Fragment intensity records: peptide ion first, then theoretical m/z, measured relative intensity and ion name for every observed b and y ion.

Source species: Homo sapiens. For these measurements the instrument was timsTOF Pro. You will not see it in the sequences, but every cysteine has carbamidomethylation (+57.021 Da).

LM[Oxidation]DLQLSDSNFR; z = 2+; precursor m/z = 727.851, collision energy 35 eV
261.127=480 [b2]
322.187=420 [y2]
376.154=999 [b3]
489.238=801 [b4]
523.262=297 [y4]
617.296=359 [b5]
638.289=175 [y5]
725.321=671 [y6]
730.380=374 [b6]
817.412=267 [b7]
838.405=679 [y7]
966.464=381 [y8]
1079.548=198 [y9]
1194.575=320 [y10]

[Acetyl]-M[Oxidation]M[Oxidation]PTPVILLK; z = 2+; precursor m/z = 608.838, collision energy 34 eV
260.197=680 [y2]
337.089=486 [b2]
373.281=999 [y3]
486.365=721 [y4]
585.433=153 [y5]
682.486=999 [y6]
783.534=333 [y7]
844.394=708 [b7]
880.587=999 [y8]
1027.622=458 [y9]

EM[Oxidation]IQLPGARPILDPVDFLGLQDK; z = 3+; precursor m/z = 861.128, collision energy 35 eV
262.140=218 [y2]
277.085=326 [b2]
390.169=140 [b3]
390.198=84 [y3]
410.732=102 [y7++]
503.282=42 [y4]
506.766=114 [b9++]
518.228=354 [b4]
560.304=136 [y5]
566.306=240 [y10++]
611.834=130 [b11++]
623.819=240 [y11++]
631.312=310 [b5]
668.376=154 [b12++]
673.388=20 [y6]
680.361=82 [y12++]
725.890=116 [b13++]
728.365=150 [b6]
736.903=114 [y13++]
785.430=148 [y14++]
820.456=102 [y7]
823.950=84 [b15++]
856.423=130 [b8]
863.480=136 [y15++]
881.464=116 [b16++]
898.999=94 [y16++]
927.510=238 [y17++]
935.483=130 [y8]
954.998=160 [b17++]
976.036=999 [y18++]
1011.540=152 [b18++]
1012.524=50 [b9]
1032.578=150 [y19++]
1034.552=46 [y9]
1096.593=160 [b20++]
1096.607=222 [y20++]
1131.604=102 [y10]
1153.149=230 [y21++]
1218.136=108 [b22++]
1222.661=86 [b11]
1246.631=62 [y11]
1359.715=112 [y12]

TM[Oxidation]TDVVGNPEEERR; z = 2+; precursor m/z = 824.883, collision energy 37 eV
249.090=242 [b2]
331.220=222 [y2]
460.263=777 [y3]
465.165=383 [b4]
564.233=616 [b5]
589.305=999 [y4]
663.302=464 [b6]
718.348=474 [y5]
815.401=444 [y6]
986.465=333 [y8]
1060.462=323 [b10]
1085.533=242 [y9]
1474.648=202 [b13]

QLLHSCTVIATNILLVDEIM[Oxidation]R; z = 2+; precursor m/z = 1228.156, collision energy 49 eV
355.234=999 [b3]
435.238=706 [y3]
492.293=146 [b4]
564.281=799 [y4]
579.325=826 [b5]
679.308=639 [y5]
778.376=146 [y6]
891.460=653 [y7]
939.472=586 [b8]
1004.544=586 [y8]
1052.556=146 [b9]
1231.672=133 [y10]
1332.719=946 [y11]
1403.756=746 [y12]
1677.936=360 [b15]